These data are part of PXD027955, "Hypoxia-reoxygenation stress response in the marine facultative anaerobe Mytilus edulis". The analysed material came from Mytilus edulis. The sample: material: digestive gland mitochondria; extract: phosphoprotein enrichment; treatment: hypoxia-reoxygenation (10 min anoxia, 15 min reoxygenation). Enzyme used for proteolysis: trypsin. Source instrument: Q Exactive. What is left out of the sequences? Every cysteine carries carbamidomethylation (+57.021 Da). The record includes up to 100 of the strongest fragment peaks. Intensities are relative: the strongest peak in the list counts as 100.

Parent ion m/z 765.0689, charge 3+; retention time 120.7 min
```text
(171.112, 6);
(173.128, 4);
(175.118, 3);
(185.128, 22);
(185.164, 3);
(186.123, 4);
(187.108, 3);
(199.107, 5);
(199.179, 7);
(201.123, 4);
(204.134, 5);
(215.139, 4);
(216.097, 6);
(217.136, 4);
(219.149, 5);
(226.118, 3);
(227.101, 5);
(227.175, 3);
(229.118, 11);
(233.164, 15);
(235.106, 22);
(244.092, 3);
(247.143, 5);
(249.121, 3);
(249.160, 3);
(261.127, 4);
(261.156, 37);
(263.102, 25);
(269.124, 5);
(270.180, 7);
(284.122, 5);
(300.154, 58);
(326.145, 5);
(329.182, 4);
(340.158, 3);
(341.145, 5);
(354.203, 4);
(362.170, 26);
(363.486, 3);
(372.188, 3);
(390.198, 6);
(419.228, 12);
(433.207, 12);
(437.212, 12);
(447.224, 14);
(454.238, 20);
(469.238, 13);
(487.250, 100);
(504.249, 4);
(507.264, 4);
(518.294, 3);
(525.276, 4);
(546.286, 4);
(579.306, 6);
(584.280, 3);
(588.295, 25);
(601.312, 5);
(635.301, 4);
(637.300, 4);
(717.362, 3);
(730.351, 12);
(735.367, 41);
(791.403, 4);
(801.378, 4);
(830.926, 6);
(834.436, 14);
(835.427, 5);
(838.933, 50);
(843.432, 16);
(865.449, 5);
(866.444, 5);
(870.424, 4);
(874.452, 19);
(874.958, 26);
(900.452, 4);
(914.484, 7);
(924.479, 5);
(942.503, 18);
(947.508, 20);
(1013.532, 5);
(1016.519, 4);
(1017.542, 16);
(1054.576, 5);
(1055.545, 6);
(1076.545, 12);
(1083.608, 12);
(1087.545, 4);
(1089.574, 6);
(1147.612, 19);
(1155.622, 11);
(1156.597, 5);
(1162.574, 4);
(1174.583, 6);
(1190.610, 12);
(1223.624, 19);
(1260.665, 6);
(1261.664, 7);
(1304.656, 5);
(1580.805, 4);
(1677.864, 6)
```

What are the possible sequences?
ALDFVAPGNGKFELVFTPEGGK
ID confidence: 99%

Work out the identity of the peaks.
- int. VA, 171.112
- b2, 185.128
- y2-H2O, 186.123
- y2-NH3, 187.108
- int. TP, 199.107
- int. LD-CO, 201.123
- y2, 204.134
- int. FV-CO, 219.149
- int. APG, 226.118
- int. PE, 227.101
- int. LD, 229.118
- int. DF-CO, 235.106
- int. EGG, 244.092
- int. FV, 247.143
- int. FT, 249.121
- y3, 261.156
- int. DF, 263.102
- int. PGN, 269.124
- int. PEG, 284.122
- b3, 300.154
- int. PGNG, 326.145
- int. APGN, 340.158
- int. PEGG, 341.145
- int. DFV, 362.170
- y4-H2O, 372.188
- y4, 390.198
- a4, 419.228
- int. DFVA, 433.207
- b4, 447.224
- int. PGNGK, 454.238
- y5-H2O, 469.238
- y5, 487.250
- a5, 518.294
- b5, 546.286
- y6, 588.295
- int. PGNGKF, 601.312
- y7-H2O, 717.362
- y7, 735.367
- y8, 834.436
- y16++, 838.933
- y17-H2O++, 865.449
- y17++, 874.452
- y17++ iso1, 874.958
- y9, 947.508
- y10, 1076.545
- y11, 1223.624

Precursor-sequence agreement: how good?
The computed m/z is 765.0670; the error is therefore +2.5 ppm.

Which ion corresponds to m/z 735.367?
m/z 735.367, ion y7, the last 7 residues (FTPEGGK), charge 1+.

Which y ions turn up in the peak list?
y2, y3, y4, y5, y6, y7, y8, y9, y10, y11, y16 and y17.

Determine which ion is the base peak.
The signal at m/z 487.250 is annotated y5: the last 5 residues (PEGGK), charge 1+.